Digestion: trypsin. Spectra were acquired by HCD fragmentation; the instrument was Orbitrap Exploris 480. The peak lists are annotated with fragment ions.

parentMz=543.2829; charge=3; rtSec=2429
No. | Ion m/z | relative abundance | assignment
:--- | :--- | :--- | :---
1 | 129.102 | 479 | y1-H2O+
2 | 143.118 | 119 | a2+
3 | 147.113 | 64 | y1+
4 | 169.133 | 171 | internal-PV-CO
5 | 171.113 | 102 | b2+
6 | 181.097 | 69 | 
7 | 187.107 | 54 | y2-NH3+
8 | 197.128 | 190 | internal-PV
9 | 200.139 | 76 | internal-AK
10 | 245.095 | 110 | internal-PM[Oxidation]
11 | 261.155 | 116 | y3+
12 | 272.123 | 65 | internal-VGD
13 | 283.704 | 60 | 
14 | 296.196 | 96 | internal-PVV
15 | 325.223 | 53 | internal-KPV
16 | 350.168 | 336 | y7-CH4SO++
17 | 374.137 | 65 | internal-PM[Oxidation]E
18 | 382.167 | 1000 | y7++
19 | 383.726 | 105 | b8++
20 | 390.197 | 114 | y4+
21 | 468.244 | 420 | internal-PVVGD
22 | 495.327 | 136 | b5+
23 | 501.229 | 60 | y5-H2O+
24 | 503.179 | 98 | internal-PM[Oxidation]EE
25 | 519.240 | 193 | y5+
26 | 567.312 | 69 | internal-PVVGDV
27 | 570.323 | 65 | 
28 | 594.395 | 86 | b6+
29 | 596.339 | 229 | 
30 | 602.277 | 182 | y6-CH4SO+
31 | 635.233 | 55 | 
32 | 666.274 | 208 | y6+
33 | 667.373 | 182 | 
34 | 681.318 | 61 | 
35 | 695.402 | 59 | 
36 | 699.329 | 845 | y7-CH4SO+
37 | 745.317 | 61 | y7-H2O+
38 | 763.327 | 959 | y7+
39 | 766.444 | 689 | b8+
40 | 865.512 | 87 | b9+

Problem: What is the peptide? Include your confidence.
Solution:
1. VAKPVVGDVPM[Oxidation]EEGGK (99%)

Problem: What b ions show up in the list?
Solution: b2, b5, b6, b8 and b9.